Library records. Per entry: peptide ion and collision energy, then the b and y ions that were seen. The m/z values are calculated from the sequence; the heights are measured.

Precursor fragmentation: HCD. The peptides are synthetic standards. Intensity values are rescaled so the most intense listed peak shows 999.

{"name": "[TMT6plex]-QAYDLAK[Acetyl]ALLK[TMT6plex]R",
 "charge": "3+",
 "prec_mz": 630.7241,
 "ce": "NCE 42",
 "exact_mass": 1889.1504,
 "mz": [175.119,266.692,323.234,358.229,379.776,415.295,429.266,500.347,531.295,532.377,535.866,566.814,592.329,592.408,645.461,649.922,707.356,731.453,758.545,766.972,820.440,829.582,858.527,891.477,999.688,1061.583,1070.725,1132.620,1183.809,1245.704,1298.836,1358.788,1461.899,1532.936],
 "relInt": [639,20,30,679,50,70,390,100,80,80,120,20,100,619,80,100,999,170,100,320,300,220,170,270,120,80,140,90,70,30,80,30,40,50],
 "annotation": ["y1","y2^2+","y3^2+","b1","y4^2+","y5^2+","b2","y6^2+","b7^2+","y2","y7^2+","b8^2+","b3","y8^2+","y3","y9^2+","b4","y10^2+","y4","y11^2+","b5","y5","b11^2+","b6","y6","b7","y7","b8","y8","b9","y9","b10","y10","y11"]}

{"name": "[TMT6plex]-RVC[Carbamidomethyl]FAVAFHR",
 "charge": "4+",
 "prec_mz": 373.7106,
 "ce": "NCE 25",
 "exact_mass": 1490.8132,
 "mz": [156.593,175.119,230.127,265.645,312.178,315.180,323.189,396.723,432.242,459.246,481.776,517.294,530.283,590.829,629.352,863.476,962.544,1033.581],
 "relInt": [110,250,170,80,460,20,100,260,999,450,749,559,360,40,40,100,30,20],
 "annotation": ["y2^2+","y1","y3^2+","y4^2+","y2","y5^2+","b3^2+","b4^2+","b5^2+","y3","b6^2+","b7^2+","y4","b8^2+","y5","b5","b6","b7"]}

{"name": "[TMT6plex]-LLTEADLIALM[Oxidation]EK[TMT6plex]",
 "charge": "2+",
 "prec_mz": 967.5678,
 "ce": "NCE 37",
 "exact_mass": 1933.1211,
 "mz": [343.254,376.276,456.338,505.318,557.386,652.354,686.429,757.466,765.438,836.475,872.493,949.559,985.577,1062.643,1098.661,1169.698,1177.670,1248.707,1282.782,1377.750,1429.817,1478.797,1591.881],
 "relInt": [749,420,500,250,250,80,400,190,60,120,999,60,599,60,460,400,30,30,140,20,10,30,30],
 "annotation": ["b1","y1","b2","y2","b3","y3","b4","b5","y4","y5","b6","y6","b7","y7","b8","b9","y8","y9","b10","y10","b11","y11","y12"]}

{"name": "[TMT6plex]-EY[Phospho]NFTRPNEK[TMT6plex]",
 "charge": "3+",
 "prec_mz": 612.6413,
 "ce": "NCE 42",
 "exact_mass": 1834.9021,
 "mz": [358.711,359.213,376.276,436.761,505.318,602.242,617.841,619.361,666.303,716.285,716.414,730.824,739.356,863.354,964.401],
 "relInt": [150,330,500,110,230,120,60,290,40,460,999,100,120,170,80],
 "annotation": ["y4^2+","b1","y1","y5^2+","y2","b2","y8^2+","y3","b8^2+","b3","y4","b9^2+","y9^2+","b4","b5"]}

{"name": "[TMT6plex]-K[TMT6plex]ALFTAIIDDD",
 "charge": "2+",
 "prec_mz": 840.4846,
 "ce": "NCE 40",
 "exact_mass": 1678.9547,
 "mz": [134.045,249.072,364.099,510.336,545.855,587.428,602.397,658.465,716.452,771.549,918.618,1019.665,1090.703,1203.786],
 "relInt": [10,50,20,999,829,90,100,80,20,80,70,100,110,20],
 "annotation": ["y1","y2","y3","b5^2+","b6^2+","b1","b7^2+","b2","b9^2+","b3","b4","b5","b6","b7"]}

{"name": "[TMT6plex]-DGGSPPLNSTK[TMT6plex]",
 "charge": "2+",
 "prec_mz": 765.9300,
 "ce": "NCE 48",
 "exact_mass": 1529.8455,
 "mz": [345.197,376.276,402.219,459.240,477.323,546.272,564.355,643.325,678.398,791.482,888.535,985.588,1186.663],
 "relInt": [999,360,110,250,160,460,220,80,160,60,170,90,40],
 "annotation": ["b1","y1","b2","b3","y2","b4","y3","b5","y4","y5","y6","y7","y10"]}

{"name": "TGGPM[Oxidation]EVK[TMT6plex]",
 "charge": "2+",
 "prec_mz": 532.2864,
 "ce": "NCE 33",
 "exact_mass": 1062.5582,
 "mz": [159.076,216.098,313.151,376.215,376.276,424.741,453.252,460.186,475.344,481.763,589.229,604.387,688.297,751.422],
 "relInt": [10,20,30,60,599,999,440,40,420,80,50,370,30,110],
 "annotation": ["b2","b3","b4","y4^2+","y1","y5^2+","y6^2+","b5","y2","y7^2+","b6","y3","b7","y4"]}

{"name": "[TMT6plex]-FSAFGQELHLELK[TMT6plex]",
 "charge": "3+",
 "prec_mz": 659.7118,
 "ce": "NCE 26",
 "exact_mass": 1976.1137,
 "mz": [376.276,377.239,434.776,464.271,489.360,491.318,535.308,555.840,618.402,623.825,648.380,680.367,682.376,731.486,739.398,744.888,800.948,801.430,867.456,868.545,996.499,1109.583],
 "relInt": [220,20,490,10,270,260,30,30,609,999,30,599,80,529,40,390,50,150,50,140,210,210],
 "annotation": ["y1","b1","y5^2+","b2","y2","y6^2+","b3","y7^2+","y3","b9^2+","y9^2+","b10^2+","b4","y4","b5","b11^2+","y12^2+","b12^2+","b6","y5","b7","b8"]}

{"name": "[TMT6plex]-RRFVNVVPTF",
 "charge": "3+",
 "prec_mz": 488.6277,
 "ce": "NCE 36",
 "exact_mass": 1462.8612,
 "mz": [166.086,267.134,364.187,394.758,451.780,501.314,550.848,599.375,649.898,902.552,1001.621,1100.689],
 "relInt": [410,90,80,30,879,999,719,100,80,40,60,30],
 "annotation": ["y1","y2","y3","b4^2+","b5^2+","b6^2+","b7^2+","b8^2+","b9^2+","b5","b6","b7"]}